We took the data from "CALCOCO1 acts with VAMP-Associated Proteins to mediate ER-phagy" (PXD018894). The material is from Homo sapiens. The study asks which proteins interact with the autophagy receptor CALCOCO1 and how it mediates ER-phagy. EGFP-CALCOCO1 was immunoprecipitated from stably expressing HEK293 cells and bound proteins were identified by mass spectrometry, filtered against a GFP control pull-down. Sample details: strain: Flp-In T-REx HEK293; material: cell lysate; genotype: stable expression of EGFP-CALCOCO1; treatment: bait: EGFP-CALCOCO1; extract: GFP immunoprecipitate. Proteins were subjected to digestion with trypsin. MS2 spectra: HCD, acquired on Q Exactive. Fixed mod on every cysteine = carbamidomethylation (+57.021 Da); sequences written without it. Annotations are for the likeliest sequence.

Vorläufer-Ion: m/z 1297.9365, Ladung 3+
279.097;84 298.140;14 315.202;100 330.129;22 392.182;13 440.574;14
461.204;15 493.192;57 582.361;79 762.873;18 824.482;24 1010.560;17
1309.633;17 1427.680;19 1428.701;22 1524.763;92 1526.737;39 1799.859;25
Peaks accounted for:
| m/z | ion |
|---|---|
| 315.202 | y(3) |
| 582.361 | y(6) |
| 824.482 | y(8) |
| 1010.560 | y(10) |
| 1427.680 | y(15) |
| 1524.763 | y(16) |
| 762.873 | y(16)²⁺ |
| 1799.859 | y(19) |
| 279.097 | b(2) |
| 493.192 | b(4) |
| 330.129 | DVD internal |
Top candidate: YDVDLSLTTQDTEHDM[+15.9949]VISTSPSGGSEADIEGPLPAK 90%
Elemental formula: C164H259N41O66S; Theoretical neutral mass: 3890.7892 Da; Error: -0.4 ppm; Share of listed intensity explained: 80%; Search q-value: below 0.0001; Organism: Homo sapiens; Observed mass: 3890.788 Da; Residues the ladder does not order: Y1-D2, V3-D4, L5-I18, S19-S21, S23-E27, A28-D29, I30-E31, G32-L34, P35-K37